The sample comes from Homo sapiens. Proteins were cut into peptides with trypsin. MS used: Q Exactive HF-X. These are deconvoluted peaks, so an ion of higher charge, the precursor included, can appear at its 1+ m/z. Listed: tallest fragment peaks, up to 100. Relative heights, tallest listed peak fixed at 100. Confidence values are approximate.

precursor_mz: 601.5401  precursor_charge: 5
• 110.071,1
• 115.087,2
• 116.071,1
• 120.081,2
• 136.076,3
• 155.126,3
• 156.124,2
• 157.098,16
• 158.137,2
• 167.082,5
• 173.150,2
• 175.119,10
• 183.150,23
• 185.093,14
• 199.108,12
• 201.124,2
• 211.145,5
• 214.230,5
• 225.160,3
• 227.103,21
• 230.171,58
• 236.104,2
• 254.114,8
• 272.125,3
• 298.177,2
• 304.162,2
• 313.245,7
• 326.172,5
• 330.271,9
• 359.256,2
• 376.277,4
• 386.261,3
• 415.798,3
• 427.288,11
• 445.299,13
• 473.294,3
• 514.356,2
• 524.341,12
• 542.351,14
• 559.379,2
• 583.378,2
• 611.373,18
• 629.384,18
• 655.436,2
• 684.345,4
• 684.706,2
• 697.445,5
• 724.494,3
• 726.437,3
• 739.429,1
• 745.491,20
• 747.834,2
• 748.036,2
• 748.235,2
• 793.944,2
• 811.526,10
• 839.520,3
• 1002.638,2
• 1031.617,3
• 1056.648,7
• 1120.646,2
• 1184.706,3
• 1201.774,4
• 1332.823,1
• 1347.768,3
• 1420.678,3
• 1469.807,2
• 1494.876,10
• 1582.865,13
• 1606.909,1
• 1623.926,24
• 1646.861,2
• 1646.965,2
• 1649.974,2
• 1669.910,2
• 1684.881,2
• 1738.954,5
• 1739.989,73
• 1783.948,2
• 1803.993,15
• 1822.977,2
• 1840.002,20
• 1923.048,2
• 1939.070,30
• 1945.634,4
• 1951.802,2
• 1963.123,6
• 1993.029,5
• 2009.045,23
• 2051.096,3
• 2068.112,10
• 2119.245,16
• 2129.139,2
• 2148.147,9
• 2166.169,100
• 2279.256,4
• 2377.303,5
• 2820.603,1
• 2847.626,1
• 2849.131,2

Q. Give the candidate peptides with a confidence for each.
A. {"SPSK(+229.16)PLPEVTDEYK(+229.16)NDVK(+229.16)NR": 0.99}

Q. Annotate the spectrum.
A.
| m/z | ion |
|---|---|
| 136.076 | Y immonium |
| 157.098 | a(2) |
| 167.082 | b(2)-H2O |
| 175.119 | y(1) |
| 185.093 | b(2) |
| 230.171 | tag ion |
| 254.114 | b(3)-H2O |
| 272.125 | b(3) |
| 326.172 | internal-PEV |
| 524.341 | internal-PSK(+229.16)-H2O |
| 542.351 | internal-PSK(+229.16) |
| 611.373 | b(4)-H2O |
| 629.384 | b(4) |
| 655.436 | internal-SK(+229.16)PL |
| 726.437 | b(5) |
| 739.429 | y(8)-NH3 2+ |
| 745.491 | y(4) |
| 811.526 | a(6) |
| 839.520 | b(6) |
| 1494.876 | y(8) |
| 1606.909 | y(9)-NH3 |
| 1623.926 | y(9) |
| 1738.954 | y(10) |
| 1822.977 | y(11)-NH3 |
| 1840.002 | y(11) |
| 1939.070 | y(12) |
| 2051.096 | y(13)-NH3 |
| 2068.112 | y(13) |
| 2148.147 | y(14)-NH3 |

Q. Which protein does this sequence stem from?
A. Lupus La protein (SSB, P05455), residues 92 to 111.

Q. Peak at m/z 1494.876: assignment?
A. The ion at m/z 1494.876 is y(8), corresponding to the last 8 residues (YKNDVKNR), charge 1+.

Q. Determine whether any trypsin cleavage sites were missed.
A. 2, C-terminal to K14 and K18.

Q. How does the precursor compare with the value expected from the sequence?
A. With a calculated m/z of 601.5402, the error comes to -0.1 ppm.